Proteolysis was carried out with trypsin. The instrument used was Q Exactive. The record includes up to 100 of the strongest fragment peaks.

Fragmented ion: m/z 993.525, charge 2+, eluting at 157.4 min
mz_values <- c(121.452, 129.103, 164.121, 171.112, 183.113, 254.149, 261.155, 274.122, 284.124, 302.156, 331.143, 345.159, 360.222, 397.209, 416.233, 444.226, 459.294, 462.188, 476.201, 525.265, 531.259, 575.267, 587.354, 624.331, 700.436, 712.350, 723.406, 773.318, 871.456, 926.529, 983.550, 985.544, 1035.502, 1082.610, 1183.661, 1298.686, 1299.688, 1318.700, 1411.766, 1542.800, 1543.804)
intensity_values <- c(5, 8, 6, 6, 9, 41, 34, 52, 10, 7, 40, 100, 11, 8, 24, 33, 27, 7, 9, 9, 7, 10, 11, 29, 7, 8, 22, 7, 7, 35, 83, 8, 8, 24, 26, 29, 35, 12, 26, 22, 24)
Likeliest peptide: LC(+57.02)AVMLDTVGPELQVVNK
Assignment confidence: 0.99
Modified residues: carbamidomethylation on C2
Calculated mass: 1985.0326 Da
Share of listed intensity explained: 82%
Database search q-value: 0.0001
Annotation: y1-18 = 129.103 | int. AV = 171.112 | int. VGP = 254.149 | y2 = 261.155 | b2 = 274.122 | int. GPE = 284.124 | int. C(+57.02)AV = 331.143 | b3 = 345.159 | y3 = 360.222 | int. GPEL = 397.209 | a4 = 416.233 | b4 = 444.226 | y4 = 459.294 | b5 = 575.267 | y5 = 587.354 | y6 = 700.436 | y8 = 926.529 | y9 = 983.550 | y10 = 1082.610 | y11 = 1183.661 | y12 = 1298.686 | y12 13C = 1299.688 | y13 = 1411.766 | y14 = 1542.800 | y14 13C = 1543.804